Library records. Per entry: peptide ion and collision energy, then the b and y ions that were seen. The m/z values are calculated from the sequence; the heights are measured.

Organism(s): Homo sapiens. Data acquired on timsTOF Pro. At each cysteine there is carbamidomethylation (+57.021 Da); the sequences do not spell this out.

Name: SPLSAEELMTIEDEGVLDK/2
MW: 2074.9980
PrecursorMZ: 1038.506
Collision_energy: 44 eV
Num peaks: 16
375.224 486 y3
456.245 493 b5
531.314 588 y5
585.288 746 b6
660.356 999 y6
714.330 671 b7
775.383 322 y7
827.415 848 b8
904.426 575 y8
958.455 588 b9
1017.510 602 y9
1118.558 616 y10
1249.598 493 y11
1301.629 226 b12
1362.682 322 y12
1691.804 315 y15

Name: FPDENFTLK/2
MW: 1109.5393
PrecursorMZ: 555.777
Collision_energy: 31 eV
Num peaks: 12
360.155 248 b3
361.245 216 y3
489.198 240 b4
508.313 189 y4
603.241 219 b5
622.356 162 y5
750.309 224 b6
751.398 235 y6
851.357 130 b7
866.425 999 y7
963.478 416 y8
964.441 257 b8

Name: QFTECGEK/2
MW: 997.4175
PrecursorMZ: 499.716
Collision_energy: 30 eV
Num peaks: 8
276.155 198 y2
333.177 892 y3
493.208 852 y4
622.250 657 y5
723.277 523 b6
723.298 999 y6
852.319 251 b7
870.366 178 y7

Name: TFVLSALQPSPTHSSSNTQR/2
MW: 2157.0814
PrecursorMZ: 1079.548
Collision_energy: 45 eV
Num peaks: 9
404.225 426 y3
461.276 999 b4
548.308 518 b5
619.345 426 b6
732.429 445 b7
860.488 329 b8
916.423 244 y8
1201.556 219 y11
1298.608 207 y12

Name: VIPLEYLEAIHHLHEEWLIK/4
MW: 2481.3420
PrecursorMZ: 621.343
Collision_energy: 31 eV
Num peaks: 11
534.298 614 y8(2+)
671.357 497 y10(2+)
688.403 614 y5
817.445 549 y6
827.939 999 y13(2+)
884.481 806 y14(2+)
954.504 286 y7
966.012 783 y15(2+)
1030.534 771 y16(2+)
1067.588 362 y8
1204.647 134 y9

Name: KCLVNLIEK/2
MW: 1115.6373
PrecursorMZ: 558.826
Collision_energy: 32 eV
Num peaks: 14
276.155 863 y2
289.133 726 b2
389.239 869 y3
402.217 675 b3
501.285 940 b4
502.324 545 y4
615.328 578 b5
616.366 837 y5
715.435 551 y6
728.412 999 b6
828.519 428 y7
841.496 571 b7
970.539 402 b8
988.550 993 y8

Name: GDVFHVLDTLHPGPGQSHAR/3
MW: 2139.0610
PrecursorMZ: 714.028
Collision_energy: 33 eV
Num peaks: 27
246.156 788 y2
272.124 204 b3
376.694 455 y7(2+)
405.204 380 y8(2+)
453.731 564 y9(2+)
556.251 517 b5
598.306 187 y5
617.814 299 b11(2+)
629.326 486 y12(2+)
655.320 425 b6
655.327 500 y6
666.341 459 b12(2+)
743.378 282 b14(2+)
743.381 224 y14(2+)
752.380 187 y7
768.404 258 b7
792.916 493 y15(2+)
809.401 336 y8
861.445 826 y16(2+)
883.431 279 b8
906.454 999 y9
934.979 265 y17(2+)
947.963 275 b18(2+)
984.479 190 b9
1043.513 316 y10
1097.563 272 b10
1234.621 82 b11

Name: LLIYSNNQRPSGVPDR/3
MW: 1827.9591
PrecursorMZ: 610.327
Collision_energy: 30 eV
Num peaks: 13
227.175 370 b2
340.259 153 b3
387.199 334 y3
442.241 367 y8(2+)
543.289 180 y5
563.292 180 y10(2+)
620.313 325 y11(2+)
663.829 337 y12(2+)
727.373 424 y7
745.361 226 y13(2+)
801.903 999 y14(2+)
858.445 78 y15(2+)
1011.533 84 y9

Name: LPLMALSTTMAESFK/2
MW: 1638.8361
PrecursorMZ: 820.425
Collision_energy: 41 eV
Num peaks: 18
211.144 469 b2
294.181 579 y2
324.228 999 b3
381.213 568 y3
455.269 486 b4
510.256 486 y4
526.306 513 b5
581.293 138 y5
639.390 646 b6
712.333 497 y6
813.381 596 y7
914.429 458 y8
1001.461 386 y9
1114.545 441 y10
1130.595 441 b11
1185.582 723 y11
1316.622 447 y12
1429.707 491 y13

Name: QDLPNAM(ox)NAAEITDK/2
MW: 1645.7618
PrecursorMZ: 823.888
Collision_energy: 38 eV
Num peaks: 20
357.177 609 b3
363.187 685 y3
454.230 511 b4
476.271 229 y4
568.273 578 b5
605.314 484 y5
639.310 529 b6
676.351 282 y6
747.388 45 y7
786.345 220 b7
861.431 999 y8
971.425 300 b9
1008.467 376 y9
1042.462 45 b10
1079.504 54 y10
1171.505 99 b11
1193.547 251 y11
1284.589 112 b12
1290.599 475 y12
1403.683 233 y13

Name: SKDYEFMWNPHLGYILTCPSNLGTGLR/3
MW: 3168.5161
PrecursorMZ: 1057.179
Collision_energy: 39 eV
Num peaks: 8
457.756 999 y9(2+)
770.336 434 b6
914.505 803 y9
941.435 456 b15(2+)
985.020 159 y18(2+)
1074.536 333 y10
1175.584 319 y11
1200.601 579 y21(2+)

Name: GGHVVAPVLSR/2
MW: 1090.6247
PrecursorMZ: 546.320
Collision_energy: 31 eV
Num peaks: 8
252.109 653 b3
262.151 677 y2
351.178 620 b4
571.356 999 y5
642.393 669 y6
717.404 443 b8
741.462 854 y7
840.530 596 y8